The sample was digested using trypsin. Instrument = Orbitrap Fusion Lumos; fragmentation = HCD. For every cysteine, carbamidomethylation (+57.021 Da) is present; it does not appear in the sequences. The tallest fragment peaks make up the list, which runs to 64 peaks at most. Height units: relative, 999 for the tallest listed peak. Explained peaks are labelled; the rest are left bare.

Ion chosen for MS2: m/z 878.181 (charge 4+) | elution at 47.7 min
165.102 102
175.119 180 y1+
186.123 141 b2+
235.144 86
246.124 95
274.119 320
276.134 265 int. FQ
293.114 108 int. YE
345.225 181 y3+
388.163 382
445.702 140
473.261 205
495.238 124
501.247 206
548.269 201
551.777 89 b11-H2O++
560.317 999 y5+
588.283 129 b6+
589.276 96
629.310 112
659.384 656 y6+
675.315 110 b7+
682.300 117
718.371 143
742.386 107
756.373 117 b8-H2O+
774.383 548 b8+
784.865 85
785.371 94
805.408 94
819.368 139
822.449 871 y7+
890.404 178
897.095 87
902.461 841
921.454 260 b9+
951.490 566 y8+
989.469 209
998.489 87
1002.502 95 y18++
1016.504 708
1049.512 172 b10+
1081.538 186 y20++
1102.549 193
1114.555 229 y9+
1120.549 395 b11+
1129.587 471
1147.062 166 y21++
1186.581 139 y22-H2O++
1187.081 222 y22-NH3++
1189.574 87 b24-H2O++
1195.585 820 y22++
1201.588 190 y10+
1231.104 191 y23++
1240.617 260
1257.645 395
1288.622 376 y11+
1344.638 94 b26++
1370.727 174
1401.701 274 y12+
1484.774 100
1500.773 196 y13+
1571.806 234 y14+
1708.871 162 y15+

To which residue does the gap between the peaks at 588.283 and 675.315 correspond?
Subtraction gives 87.032, which matches the residue mass of serine (S) (87.032).

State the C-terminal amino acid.
R, that is, arginine.

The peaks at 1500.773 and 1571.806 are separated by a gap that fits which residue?
Measured gap 71.033 versus residue mass 71.037: a match to alanine (A).

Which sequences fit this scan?
GKGMVDSVFQAPMGTGTHHAVLSSYEYVSQGLR [confident]